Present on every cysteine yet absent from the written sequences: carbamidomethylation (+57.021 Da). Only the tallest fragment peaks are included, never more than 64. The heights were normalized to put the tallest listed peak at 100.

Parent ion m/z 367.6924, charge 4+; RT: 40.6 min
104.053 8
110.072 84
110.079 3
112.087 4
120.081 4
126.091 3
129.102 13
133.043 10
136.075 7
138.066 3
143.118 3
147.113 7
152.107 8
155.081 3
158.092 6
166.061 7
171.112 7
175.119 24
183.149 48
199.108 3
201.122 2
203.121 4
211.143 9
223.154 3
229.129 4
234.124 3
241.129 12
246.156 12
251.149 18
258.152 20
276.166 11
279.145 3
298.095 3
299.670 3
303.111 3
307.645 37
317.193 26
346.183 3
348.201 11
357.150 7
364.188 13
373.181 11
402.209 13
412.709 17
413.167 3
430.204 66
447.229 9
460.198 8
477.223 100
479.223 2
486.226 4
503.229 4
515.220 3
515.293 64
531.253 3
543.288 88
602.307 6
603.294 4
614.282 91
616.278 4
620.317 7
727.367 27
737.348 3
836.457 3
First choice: TRDGLTPLHCAAR 99%
Elemental formula: C60H102N22O19S
Calculated monoisotopic mass: 1466.7412 Da
Precursor mass error: -0.5 ppm
Protein's organism: Mus musculus
Neutral mass: 1466.740 Da
Peak annotations:
477.22: y4
614.28: y5
543.29: b5
110.07: imm H
430.20: b4
515.29: a5
183.15: int(PL-CO)
307.65: y5 2+
727.37: y6
317.19: y3
175.12: y1
258.15: b2
251.15: int(LH)
412.71: y7 2+
402.21: a4
364.19: y6 2+
241.13: b2-NH3
246.16: y2
348.20: int(PLH)
373.18: b3
133.04: imm C(cam)
211.14: int(PL)
460.20: y4-NH3
171.11: int(GL)
158.09: y1-NH3
603.29: b11-NH3 2+
229.13: y2-NH3
112.09: imm R-NH3
298.10: int(HC)
143.12: int(GL-CO)
223.15: int(LH-CO)
199.11: int(TP)
303.11: int(CAA)
836.46: b8-H2O

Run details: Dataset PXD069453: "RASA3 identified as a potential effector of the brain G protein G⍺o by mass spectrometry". In terms of species, the sample is from Mus musculus. Conditions of this sample: material: whole brain lysate immunoprecipitate; treatment: control IgG IP; extract: gel plug in-gel tryptic digest. Enzyme: trypsin. MS instrument: Q Exactive Plus | fragmentation: HCD.